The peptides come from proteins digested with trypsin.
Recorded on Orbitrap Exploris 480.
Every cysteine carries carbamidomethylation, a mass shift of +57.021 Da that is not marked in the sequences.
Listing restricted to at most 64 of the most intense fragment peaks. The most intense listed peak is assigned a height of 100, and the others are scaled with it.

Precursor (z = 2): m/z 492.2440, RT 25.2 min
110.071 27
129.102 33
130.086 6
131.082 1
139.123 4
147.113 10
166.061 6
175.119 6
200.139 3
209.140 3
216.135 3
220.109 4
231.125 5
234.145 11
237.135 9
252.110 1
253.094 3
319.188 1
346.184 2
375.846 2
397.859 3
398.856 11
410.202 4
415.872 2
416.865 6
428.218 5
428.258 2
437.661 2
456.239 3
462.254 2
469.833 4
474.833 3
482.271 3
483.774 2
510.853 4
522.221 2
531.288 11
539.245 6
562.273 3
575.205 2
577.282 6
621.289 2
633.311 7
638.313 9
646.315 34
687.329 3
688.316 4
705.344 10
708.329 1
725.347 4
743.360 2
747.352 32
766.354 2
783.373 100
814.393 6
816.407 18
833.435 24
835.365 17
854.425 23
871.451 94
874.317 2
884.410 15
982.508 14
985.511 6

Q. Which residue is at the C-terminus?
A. Arginine, written R.

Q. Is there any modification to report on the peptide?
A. No.

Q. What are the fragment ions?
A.
  110.071 imm. H
  175.119 y1
  209.140 a2
  237.135 b2
  562.273 y4
  633.311 y5
  747.352 y6
  884.410 y7

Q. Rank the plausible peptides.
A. VHNAYSHR, 95%